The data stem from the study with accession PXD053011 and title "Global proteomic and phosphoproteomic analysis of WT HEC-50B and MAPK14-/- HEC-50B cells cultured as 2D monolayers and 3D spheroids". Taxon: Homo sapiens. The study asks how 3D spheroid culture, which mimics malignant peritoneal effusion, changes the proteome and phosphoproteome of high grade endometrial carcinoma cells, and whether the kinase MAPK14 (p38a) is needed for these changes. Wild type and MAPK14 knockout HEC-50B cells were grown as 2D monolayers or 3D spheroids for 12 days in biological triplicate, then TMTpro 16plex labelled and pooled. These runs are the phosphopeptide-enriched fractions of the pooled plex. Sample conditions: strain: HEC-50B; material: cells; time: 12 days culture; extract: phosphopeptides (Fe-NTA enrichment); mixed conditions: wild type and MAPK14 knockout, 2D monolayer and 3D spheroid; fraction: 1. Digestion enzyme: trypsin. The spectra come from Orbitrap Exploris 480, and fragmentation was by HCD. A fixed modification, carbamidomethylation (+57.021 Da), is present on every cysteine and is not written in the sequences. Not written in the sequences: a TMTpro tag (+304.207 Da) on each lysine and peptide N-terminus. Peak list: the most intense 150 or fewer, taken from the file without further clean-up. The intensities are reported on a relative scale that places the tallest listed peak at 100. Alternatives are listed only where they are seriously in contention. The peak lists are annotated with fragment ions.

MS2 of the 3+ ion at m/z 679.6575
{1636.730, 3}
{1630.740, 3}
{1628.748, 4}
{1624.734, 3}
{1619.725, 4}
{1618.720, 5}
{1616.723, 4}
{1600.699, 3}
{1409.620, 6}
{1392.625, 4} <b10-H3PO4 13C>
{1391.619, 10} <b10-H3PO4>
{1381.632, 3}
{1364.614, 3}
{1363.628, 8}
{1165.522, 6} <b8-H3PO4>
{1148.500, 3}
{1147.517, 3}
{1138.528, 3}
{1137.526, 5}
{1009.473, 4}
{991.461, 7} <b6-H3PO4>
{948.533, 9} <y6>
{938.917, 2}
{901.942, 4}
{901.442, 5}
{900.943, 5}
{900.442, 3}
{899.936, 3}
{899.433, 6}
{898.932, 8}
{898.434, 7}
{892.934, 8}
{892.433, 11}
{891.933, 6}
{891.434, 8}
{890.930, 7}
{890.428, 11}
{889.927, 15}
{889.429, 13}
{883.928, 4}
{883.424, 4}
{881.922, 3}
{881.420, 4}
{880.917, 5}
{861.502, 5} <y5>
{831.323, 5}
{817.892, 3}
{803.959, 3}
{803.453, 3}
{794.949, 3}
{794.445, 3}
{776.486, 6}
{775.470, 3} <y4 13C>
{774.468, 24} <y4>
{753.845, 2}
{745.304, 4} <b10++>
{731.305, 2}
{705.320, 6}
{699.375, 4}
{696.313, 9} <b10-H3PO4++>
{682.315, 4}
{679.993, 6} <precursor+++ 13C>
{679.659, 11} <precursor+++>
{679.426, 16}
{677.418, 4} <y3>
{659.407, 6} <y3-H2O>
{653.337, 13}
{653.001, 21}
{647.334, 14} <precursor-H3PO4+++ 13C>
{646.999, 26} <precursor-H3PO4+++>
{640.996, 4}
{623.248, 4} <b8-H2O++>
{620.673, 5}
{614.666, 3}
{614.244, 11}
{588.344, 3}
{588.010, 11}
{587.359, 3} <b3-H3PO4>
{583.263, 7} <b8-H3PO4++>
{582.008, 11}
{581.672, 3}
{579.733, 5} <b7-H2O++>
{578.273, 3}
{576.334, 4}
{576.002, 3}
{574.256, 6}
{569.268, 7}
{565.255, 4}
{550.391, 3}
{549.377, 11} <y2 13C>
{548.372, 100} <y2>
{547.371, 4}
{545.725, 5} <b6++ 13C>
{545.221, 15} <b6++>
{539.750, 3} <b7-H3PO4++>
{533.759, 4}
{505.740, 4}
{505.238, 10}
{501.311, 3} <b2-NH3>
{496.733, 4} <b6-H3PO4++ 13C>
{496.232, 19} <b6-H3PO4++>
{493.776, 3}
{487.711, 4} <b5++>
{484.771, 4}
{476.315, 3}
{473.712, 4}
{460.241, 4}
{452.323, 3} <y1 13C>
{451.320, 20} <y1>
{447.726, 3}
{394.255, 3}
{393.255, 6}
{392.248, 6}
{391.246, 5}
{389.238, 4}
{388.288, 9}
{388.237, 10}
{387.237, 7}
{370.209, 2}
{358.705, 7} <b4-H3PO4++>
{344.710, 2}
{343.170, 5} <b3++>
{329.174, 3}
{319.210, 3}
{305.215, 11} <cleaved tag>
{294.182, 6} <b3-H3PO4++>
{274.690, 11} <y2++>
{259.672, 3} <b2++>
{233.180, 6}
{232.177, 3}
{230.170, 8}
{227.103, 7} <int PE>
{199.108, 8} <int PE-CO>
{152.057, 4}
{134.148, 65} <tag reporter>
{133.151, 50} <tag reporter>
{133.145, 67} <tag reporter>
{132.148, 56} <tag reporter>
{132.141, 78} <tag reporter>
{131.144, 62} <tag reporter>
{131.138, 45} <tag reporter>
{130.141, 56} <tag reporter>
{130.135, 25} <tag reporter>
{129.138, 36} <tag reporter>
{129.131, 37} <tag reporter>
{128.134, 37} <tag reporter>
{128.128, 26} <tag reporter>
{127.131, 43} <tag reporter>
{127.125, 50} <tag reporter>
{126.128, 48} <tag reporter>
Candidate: GRS(+79.97)ECDSSPEPK (0.99)
Mods: phosphorylation on S3; Elemental formula: C68[13C]14H136N19[15N]4O32PS; Calculated monoisotopic mass: 2035.9531 Da; Precursor error: -1.2 ppm; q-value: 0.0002; Source protein: Serine/arginine repetitive matrix protein 2 (SRRM2, Q9UQ35); Measured neutral mass: 2035.951 Da; Order not shown by the fragments: G1-R2, E4-C5